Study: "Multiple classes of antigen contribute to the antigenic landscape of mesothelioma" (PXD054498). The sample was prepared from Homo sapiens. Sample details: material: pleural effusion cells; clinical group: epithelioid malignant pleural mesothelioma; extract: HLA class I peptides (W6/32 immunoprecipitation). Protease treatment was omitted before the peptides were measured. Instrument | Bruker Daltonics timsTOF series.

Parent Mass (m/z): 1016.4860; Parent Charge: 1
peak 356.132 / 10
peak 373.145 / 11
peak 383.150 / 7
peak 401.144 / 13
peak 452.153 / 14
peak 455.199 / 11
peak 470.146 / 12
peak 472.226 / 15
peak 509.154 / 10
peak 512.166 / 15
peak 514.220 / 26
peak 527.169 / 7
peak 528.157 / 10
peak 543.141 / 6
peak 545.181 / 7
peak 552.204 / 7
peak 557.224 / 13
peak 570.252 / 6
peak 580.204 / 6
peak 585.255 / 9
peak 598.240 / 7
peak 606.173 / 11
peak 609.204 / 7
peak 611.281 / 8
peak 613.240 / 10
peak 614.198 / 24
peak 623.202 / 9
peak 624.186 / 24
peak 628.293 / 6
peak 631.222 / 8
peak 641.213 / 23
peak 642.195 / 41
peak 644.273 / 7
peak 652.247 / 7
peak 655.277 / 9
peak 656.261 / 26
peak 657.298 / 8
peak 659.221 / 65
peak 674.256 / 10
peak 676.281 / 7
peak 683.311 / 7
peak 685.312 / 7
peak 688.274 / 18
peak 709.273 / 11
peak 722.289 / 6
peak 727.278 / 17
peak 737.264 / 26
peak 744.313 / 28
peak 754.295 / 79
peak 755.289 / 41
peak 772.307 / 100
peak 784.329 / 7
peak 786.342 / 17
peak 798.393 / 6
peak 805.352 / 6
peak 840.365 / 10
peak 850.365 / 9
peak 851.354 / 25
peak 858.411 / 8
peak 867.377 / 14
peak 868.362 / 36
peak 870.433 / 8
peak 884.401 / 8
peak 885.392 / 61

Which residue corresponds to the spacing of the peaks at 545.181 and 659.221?
The spacing of 114.040 matches asparagine (N), whose residue mass is 114.043.

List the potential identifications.
EENDGNIIL [very strong, 99%]

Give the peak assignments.
401.144,int NDGN
470.146,b4-H2O+
527.169,b5-H2O+
528.157,b5-NH3+
545.181,b5+
631.222,a6+
641.213,b6-H2O+
642.195,b6-NH3+
659.221,b6+
744.313,a7+
754.295,b7-H2O+
755.289,b7-NH3+
772.307,b7+
867.377,b8-H2O+
868.362,b8-NH3+
885.392,b8+

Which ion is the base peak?
For m/z 772.307, the assignment is b7+: the first 7 residues (EENDGNI), charge 1+.

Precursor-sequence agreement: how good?
-3.4 ppm, based on a calculated m/z of 1016.4895.